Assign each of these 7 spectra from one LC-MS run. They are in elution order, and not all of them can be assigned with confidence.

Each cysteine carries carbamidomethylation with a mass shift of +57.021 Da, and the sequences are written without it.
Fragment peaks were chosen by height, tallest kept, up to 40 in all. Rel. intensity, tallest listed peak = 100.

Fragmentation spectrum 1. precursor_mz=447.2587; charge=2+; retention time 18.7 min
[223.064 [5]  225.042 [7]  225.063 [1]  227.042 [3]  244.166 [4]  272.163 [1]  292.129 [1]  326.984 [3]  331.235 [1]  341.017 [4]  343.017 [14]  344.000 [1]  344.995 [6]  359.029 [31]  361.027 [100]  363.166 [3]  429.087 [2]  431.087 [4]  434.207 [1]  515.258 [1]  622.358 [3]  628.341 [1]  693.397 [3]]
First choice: K(lac)AYQALK, probability 40%; alternatively anything else, probability 60%
Fragment matches: 244.166 = a2+; 693.397 = y6+; 622.358 = y5+; 331.235 = y3+; 272.163 = b2+

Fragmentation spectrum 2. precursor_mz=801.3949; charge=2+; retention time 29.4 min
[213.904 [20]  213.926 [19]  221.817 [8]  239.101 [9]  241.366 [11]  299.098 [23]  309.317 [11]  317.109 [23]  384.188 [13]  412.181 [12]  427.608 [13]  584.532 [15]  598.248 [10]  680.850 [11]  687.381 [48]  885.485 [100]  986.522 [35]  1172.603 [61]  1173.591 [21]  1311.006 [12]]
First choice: GGDSIGETPTPGASK(lac)R, probability 40%; alternatively anything else, probability 60%
Fragment matches: 885.485 = y8+; 1172.603 = y11+; 687.381 = y6+; 986.522 = y9+; 299.098 = b4-H2O+; 317.109 = b4+; 412.181 = b5-H2O+; 598.248 = b7-H2O+

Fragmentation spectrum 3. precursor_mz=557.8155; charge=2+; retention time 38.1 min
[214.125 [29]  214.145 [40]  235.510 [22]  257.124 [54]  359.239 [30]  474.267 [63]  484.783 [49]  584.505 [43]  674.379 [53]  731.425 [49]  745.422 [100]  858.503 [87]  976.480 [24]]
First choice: GAQLAK(lac)DIAR, probability 90%
Modifications: lactylation on K6
Theoretical neutral mass: 1113.6142 Da
Residues whose order the peaks leave open: G1-Q3, I8-R10
Fragment matches: 745.422 = y6+; 858.503 = y7+; 474.267 = y4+; 257.124 = b3+; 674.379 = y5+; 484.783 = y8-H2O++; 359.239 = y3+

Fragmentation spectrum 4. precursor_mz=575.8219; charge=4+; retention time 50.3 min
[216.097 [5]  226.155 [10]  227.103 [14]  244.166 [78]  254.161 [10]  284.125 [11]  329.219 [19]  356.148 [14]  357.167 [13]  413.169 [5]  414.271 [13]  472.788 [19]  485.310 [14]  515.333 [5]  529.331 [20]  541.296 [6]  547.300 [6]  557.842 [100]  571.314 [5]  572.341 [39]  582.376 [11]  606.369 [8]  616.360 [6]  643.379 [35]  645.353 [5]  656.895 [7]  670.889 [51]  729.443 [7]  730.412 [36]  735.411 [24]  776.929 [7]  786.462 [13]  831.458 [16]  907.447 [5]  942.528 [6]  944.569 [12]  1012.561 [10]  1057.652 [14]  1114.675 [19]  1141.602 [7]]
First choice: KK(lac)PRPPPALGPEETSASAGLPK, probability 70%; alternatively K(lac)KPRPPPALGPEETSASAGLPK, probability 20%
Fragment matches for the first candidate: 557.842 = b10++; 244.166 = y2+; 670.889 = b12++; 572.341 = y6+; 730.412 = y8+; 643.379 = y7+; 735.411 = b13++; 529.331 = b9++; 329.219 = b2+; 472.788 = b8++; 1114.675 = b10+; 831.458 = y9+; 356.148 = PEE internal; 1057.652 = b9+; 227.103 = PE internal; 485.310 = y5+; 414.271 = y4+; 944.569 = b8+; 582.376 = b4+; 284.125 = GPE internal; 226.155 = y2-H2O+; 254.161 = PR internal; 606.369 = b11++; 776.929 = b14-H2O++; 616.360 = PRPPPA internal; 571.314 = p-H2O++++; 216.097 = SAG internal; 413.169 = GPEE internal

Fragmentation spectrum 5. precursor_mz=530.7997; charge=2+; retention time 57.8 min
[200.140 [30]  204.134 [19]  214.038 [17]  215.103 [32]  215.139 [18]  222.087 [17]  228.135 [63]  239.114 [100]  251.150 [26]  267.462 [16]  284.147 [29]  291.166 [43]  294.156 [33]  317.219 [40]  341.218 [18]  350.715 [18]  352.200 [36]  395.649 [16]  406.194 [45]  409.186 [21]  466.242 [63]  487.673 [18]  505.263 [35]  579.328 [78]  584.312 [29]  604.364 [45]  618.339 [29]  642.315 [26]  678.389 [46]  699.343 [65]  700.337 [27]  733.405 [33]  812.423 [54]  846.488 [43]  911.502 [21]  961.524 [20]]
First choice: VDLESK(lac)LGK, probability 75%; alternatively anything else, probability 25%
Fragment matches: 604.364 = y5+; 846.488 = y7+; 317.219 = y3+; 733.405 = y6+; 215.103 = b2+; 961.524 = y8+; 204.134 = y2+

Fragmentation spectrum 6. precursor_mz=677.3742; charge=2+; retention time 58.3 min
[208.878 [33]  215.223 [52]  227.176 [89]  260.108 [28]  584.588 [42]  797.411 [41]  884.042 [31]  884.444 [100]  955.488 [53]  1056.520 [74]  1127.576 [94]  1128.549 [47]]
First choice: LLATASFTK(lac)SSR, probability 35%; alternatively anything else, probability 65%
Fragment matches: 884.444 = y7+; 1127.576 = y10+; 227.176 = b2+; 1056.520 = y9+; 955.488 = y8+; 797.411 = y6+

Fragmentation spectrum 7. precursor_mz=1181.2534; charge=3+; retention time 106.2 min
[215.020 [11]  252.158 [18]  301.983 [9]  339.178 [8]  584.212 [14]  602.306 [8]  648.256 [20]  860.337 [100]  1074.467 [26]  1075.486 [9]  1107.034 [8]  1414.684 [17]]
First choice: K(lac)INSSPNVNTTASGVEDLNIIQVTIPDDDNER via the M+1 peak, probability 40%; alternatively anything else, probability 60%
Fragment matches: 860.337 = y7+; 1074.467 = y9+; 648.256 = y5+; 1414.684 = y12+; 602.306 = b5+

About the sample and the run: The sample was prepared from Homo sapiens. The study asks whether the sirtuins SIRT1 and SIRT3 remove lysine lactylation (Kla) and which proteins they target. Proteins from wild-type, SIRT1 knockout and SIRT3 knockout HepG2 cells were digested, and lactylated or acetylated peptides were enriched with pan-specific antibodies and quantified. The peptides result from digestion with trypsin. MS instrument: Q Exactive HF | fragmentation: HCD.